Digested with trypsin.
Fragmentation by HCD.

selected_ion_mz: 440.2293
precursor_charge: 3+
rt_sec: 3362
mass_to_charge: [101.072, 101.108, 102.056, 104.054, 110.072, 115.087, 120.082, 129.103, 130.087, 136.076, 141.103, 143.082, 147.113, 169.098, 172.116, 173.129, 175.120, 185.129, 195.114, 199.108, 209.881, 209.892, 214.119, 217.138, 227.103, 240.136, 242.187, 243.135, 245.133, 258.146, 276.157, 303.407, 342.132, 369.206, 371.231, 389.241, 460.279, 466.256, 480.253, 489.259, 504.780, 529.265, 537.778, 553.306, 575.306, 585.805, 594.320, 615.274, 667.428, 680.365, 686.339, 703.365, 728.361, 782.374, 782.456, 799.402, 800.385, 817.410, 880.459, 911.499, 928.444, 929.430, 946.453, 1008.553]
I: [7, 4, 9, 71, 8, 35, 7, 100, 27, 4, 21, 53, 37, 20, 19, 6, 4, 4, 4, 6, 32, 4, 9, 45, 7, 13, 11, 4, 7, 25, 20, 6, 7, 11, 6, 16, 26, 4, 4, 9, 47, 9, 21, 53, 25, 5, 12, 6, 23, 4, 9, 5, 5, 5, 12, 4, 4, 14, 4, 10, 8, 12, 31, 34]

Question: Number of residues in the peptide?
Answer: 11 residues in total.

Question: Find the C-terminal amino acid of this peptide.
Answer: That is lysine (K).

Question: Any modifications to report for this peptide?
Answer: No, none to report.

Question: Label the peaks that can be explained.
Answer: y1 147.113; y2 276.157; y3 389.241; y4 460.279; y5 575.306; y6 703.365; y7 817.410; y8 946.453; y9^2 537.778; y10^2 594.320; b2 245.133; y1-18 129.103; y1-17 130.087; y2-18 258.146; y3-18 371.231; y6-17 686.339; y7-18 799.402; y7-17 800.385; y8-18 928.444; y8-17 929.430; y9-17^2 529.265; y10-17^2 585.805; a2 217.138; int AL 185.129; int LK 242.187; int LE 243.135; imm Q 101.072; imm K 101.108; imm E 102.056; imm M 104.054

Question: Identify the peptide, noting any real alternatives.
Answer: MLKENQDALEK (confidence 0.99)

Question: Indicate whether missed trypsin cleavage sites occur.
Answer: Yes; the enzyme missed 1, after K3.

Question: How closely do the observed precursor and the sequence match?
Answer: The m/z should be 440.2272 in theory, so the error is +4.7 ppm.

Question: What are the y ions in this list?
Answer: y1, y2, y3, y4, y5, y6, y7, y8, y9 and y10.

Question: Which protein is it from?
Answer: Probable cytochrome P450 12d1 distal, mitochondrial (Cyp12d1-d, Q7KR10), residues 280 to 290; number of other genes with the same peptide: 1.